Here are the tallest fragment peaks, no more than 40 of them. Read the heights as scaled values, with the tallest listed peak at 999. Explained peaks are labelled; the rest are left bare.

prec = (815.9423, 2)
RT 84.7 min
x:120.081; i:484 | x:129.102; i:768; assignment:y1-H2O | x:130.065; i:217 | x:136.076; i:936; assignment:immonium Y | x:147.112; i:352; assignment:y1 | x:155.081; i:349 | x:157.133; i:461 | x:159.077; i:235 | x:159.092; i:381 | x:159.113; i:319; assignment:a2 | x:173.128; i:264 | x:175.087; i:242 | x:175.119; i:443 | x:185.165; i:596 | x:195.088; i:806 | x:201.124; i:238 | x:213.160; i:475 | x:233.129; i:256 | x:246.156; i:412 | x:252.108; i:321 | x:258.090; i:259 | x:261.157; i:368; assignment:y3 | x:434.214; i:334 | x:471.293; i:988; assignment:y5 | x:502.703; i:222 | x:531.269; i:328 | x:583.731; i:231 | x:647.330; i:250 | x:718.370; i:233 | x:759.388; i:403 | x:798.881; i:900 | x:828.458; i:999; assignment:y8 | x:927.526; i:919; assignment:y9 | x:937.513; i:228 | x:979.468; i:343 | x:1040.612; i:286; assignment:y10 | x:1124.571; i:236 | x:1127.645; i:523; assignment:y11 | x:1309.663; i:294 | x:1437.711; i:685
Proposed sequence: SVGPYSLVTQQPLGGK
Estimated confidence: very likely, 90%
Also possible: nothing close
Formula: C73H119N19O23; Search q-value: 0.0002

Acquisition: The digest was prepared with trypsin.